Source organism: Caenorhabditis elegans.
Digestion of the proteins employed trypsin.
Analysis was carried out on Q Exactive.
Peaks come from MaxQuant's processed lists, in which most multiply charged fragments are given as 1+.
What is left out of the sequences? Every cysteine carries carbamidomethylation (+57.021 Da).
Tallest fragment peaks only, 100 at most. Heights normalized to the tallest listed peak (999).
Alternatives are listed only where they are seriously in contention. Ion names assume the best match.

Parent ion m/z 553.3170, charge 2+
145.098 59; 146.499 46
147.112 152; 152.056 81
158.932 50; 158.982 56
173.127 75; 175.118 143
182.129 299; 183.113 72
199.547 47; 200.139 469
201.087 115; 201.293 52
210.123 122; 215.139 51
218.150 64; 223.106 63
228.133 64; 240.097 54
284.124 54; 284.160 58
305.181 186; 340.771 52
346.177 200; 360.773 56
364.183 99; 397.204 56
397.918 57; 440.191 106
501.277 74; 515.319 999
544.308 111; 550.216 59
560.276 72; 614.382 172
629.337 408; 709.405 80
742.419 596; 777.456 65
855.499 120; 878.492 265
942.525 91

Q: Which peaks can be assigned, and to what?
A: 147.11 y1 | 200.14 a2 | 210.12 b2-H2O | 218.15 y2 | 228.13 b2 | 305.18 y3 | 346.18 int VTY-H2O | 364.18 int VTY | 515.32 y5 | 544.31 precursor-H2O 2+ | 614.38 y6 | 777.46 y7 | 878.49 y8

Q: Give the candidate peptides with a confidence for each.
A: QVTYVPLSAK 0.99

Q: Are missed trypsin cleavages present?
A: Zero missed sites.

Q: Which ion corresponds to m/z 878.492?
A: For m/z 878.492, the assignment is y8: the last 8 residues (TYVPLSAK), charge 1+.

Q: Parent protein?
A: Aspartic protease 1 (asp-1, G5EEI4), residues 243 to 252.

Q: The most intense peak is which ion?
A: You are looking at y5 at m/z 515.319, which corresponds to the last 5 residues (PLSAK), charge 1+.